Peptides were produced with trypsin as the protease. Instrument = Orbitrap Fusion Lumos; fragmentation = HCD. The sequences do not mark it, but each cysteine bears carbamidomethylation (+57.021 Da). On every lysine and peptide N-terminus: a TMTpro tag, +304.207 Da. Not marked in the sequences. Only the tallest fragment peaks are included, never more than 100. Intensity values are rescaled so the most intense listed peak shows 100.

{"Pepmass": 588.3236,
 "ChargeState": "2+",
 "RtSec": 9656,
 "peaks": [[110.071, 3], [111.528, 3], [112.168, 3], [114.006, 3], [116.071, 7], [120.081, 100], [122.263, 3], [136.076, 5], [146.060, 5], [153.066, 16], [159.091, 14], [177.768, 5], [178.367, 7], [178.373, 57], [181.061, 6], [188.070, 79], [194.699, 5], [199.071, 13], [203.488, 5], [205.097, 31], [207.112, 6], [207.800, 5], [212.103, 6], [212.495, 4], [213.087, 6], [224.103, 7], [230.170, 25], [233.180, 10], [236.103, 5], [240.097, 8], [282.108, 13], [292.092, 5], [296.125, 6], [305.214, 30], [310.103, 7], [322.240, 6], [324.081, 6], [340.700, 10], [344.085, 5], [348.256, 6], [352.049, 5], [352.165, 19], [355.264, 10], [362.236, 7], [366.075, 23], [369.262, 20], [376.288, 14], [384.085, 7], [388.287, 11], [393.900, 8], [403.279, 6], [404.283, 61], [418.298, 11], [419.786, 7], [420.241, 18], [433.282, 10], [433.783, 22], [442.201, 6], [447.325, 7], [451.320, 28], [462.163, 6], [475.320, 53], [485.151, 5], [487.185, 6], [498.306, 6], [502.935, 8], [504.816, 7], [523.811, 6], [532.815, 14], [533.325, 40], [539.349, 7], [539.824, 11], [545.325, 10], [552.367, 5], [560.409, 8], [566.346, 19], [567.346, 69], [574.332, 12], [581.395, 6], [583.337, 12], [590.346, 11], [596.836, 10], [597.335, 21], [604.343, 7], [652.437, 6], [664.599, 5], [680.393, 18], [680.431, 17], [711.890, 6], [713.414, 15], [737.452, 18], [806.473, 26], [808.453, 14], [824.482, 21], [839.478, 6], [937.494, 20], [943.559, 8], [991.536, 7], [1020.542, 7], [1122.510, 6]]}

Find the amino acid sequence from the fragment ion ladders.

The precursor m/z of 588.3236 at charge 2+ translates to a neutral mass of 1174.633 Da.

The b-ion series, read from the N-terminus, with a start of 1.007 (one proton):
b1 404.283: +403.276 = V with the terminal +304.21
b2 567.346: +163.063 = Y
b3 680.431: +113.085 = L/I
b4 737.452: +57.021 = G
b5 824.482: +87.030 = S
Remaining mass between the last b ion and MH+ - H2O: 333.15 = perhaps F + W (order unknown)

These steps get as far as VYLGS[333.15], leaving the gaps open. Any L could be I.

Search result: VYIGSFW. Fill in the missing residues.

333.15 Da is FW, whose residues add up to 333.148.
Peptide mass: 1174.635 Da (calculated).

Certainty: 0.98
Marked peaks: Imm-F = 120.081; b2 = 567.346; b1 = 404.283; y1 = 205.097; tag ion = 305.214; b5-H2O = 806.473; b5 = 824.482; y2 = 352.165; b4 = 737.452; b3 = 680.431; a1 = 376.288; Imm-W = 159.091; a2 = 539.349; a3 = 652.437; Imm-Y = 136.076